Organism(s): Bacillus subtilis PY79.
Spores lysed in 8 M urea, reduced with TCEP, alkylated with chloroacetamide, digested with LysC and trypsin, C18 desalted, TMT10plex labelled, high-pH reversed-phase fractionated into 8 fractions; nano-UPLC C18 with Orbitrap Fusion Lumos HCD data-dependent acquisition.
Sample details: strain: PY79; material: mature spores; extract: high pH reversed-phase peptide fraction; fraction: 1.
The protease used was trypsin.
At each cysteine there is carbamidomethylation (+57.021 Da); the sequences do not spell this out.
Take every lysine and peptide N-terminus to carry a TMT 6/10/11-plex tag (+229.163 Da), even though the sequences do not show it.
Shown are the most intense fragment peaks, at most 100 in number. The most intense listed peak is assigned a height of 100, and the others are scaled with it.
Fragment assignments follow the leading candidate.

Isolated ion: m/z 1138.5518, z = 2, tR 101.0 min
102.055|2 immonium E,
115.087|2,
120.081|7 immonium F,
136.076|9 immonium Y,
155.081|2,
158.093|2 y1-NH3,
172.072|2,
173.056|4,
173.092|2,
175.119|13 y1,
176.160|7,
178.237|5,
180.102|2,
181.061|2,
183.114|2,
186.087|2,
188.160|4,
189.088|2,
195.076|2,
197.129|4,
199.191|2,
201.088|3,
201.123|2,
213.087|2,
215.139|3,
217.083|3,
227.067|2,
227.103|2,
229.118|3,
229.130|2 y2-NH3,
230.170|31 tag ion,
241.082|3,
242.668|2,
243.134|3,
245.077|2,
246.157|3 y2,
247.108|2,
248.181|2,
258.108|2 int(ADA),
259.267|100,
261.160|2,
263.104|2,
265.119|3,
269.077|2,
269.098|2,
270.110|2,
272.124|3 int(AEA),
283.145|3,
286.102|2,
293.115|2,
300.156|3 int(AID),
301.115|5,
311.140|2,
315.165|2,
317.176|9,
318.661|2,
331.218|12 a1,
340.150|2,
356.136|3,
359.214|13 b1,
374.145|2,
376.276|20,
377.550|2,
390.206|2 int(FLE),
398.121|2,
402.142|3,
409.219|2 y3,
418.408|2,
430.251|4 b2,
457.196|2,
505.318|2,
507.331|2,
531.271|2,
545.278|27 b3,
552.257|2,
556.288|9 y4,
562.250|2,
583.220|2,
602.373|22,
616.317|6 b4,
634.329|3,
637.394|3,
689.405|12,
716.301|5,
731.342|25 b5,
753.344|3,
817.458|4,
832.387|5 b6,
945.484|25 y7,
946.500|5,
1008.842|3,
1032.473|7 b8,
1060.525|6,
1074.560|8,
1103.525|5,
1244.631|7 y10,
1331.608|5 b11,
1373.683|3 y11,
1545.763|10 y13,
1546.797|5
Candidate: EADADTAEAIDFLEFYAR (prob. 99%)
Chemical formula: C99[13C]4H151N22[15N]O35
Error: +1.9 ppm
Intensity explained: 41%
Cleavages seen: 13 of 17
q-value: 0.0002
Protein match: 1-pyrroline-5-carboxylate dehydrogenase (rocA, P39634)
Position in protein: 129-146
Species: Bacillus subtilis
Residues the ladder does not order: A9-D11, F12-E14